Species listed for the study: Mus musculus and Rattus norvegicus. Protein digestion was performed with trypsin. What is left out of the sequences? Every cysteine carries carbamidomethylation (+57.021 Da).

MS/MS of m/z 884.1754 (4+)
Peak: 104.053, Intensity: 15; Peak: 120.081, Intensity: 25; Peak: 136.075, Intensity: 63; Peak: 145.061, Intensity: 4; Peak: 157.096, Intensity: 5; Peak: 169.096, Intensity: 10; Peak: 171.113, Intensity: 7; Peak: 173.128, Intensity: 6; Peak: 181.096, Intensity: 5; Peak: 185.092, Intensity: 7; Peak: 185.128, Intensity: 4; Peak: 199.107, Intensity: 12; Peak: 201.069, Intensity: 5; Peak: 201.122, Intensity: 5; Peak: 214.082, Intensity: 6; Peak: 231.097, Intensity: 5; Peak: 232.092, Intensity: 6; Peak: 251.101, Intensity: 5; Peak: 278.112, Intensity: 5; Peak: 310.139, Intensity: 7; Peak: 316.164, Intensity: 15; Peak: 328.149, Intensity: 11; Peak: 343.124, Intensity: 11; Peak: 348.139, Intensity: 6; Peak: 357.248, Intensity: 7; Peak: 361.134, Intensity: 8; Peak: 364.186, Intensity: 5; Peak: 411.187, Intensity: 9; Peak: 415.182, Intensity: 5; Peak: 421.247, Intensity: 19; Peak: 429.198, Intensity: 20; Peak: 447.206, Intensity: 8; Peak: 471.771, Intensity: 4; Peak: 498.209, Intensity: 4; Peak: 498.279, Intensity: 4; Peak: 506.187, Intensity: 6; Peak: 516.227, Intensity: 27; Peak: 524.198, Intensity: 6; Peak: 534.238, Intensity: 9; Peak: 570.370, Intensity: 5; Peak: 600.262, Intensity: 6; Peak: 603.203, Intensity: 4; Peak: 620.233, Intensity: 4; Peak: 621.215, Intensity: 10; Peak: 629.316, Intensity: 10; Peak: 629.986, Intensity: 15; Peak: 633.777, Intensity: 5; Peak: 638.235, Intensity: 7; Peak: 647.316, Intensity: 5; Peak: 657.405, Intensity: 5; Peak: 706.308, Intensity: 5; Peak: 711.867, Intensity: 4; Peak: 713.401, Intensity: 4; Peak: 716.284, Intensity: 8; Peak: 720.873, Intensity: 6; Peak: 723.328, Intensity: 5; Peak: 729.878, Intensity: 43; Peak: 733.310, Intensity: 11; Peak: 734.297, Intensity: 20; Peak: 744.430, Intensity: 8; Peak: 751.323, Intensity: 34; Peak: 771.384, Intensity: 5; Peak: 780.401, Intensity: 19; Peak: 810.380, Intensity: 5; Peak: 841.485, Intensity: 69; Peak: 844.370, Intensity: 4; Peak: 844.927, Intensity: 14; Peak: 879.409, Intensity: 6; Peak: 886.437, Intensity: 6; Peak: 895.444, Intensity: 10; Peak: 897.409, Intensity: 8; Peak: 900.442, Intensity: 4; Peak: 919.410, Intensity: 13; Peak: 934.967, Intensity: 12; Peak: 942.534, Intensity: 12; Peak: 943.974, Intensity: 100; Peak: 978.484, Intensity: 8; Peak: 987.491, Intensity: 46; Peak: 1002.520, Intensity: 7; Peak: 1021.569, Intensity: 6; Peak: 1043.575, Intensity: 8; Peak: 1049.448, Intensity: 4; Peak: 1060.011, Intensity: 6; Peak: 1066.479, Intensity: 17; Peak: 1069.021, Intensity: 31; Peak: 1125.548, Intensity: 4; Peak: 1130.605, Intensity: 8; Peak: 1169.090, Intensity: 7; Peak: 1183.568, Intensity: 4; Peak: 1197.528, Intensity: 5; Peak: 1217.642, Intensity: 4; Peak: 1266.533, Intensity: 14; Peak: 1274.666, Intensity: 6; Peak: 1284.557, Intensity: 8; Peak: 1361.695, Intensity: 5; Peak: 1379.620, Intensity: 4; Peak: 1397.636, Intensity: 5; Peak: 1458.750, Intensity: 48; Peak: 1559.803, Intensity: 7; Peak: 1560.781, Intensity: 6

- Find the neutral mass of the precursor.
  3532.672 Da; that is (m/z − 1.00728) times 4.

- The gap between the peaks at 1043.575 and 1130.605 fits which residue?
  Observed 87.030, residue mass 87.032, matched to serine (S).

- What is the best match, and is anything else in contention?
  SGSEYNLPAFMSLYSPTETPSGSSTTPSSGRPLK [99%]

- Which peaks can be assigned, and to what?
  imm(M): 104.053
imm(F): 120.081
imm(Y): 136.075
b2: 145.061
internal-SP-CO: 157.096
internal-PA: 169.096
internal-PT-CO: 171.113
internal-SL-CO: 173.128
internal-PT-H2O: 181.096
internal-SP: 185.092
internal-PT: 199.107
internal-SL: 201.122
b3-H2O: 214.082
internal-TE: 231.097
b3: 232.092
internal-YS: 251.101
internal-YN: 278.112
internal-PTE-H2O: 310.139
internal-PAF: 316.164
internal-PTE: 328.149
b4-H2O: 343.124
y3: 357.248
b4: 361.134
internal-SLY: 364.186
internal-SPTE: 415.182
y8²⁺: 421.247
internal-PTET: 429.198
internal-PAFM: 447.206
y9²⁺: 471.771
b5-H2O: 506.187
b5: 524.198
internal-PAFMS: 534.238
y5: 570.370
b6-H2O: 620.233
b6-NH3: 621.215
y13-NH3²⁺: 629.316
b6: 638.235
internal-PAFMSL: 647.316
y6: 657.405
y15-H2O²⁺: 720.873
a7: 723.328
y15²⁺: 729.878
b7-H2O: 733.310
b7-NH3: 734.297
y7: 744.430
b7: 751.323
y16²⁺: 780.401
y8: 841.485
y17²⁺: 844.927
y18-H2O²⁺: 886.437
y18²⁺: 895.444
b9: 919.410
y19-H2O²⁺: 934.967
y9: 942.534
y19²⁺: 943.974
y20-H2O²⁺: 978.484
y20²⁺: 987.491
y10: 1043.575
b10-NH3: 1049.448
y21-H2O²⁺: 1060.011
b10: 1066.479
y21²⁺: 1069.021
y22²⁺: 1125.548
y11: 1130.605
y23²⁺: 1169.090
b11: 1197.528
y12: 1217.642
b12-H2O: 1266.533
y13: 1274.666
b12: 1284.557
y14: 1361.695
b13-H2O: 1379.620
b13: 1397.636
y15: 1458.750
y16: 1559.803
y16 13C: 1560.781

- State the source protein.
  Protein bassoon (Bsn, O88737, Mus musculus), residues 1159 to 1192.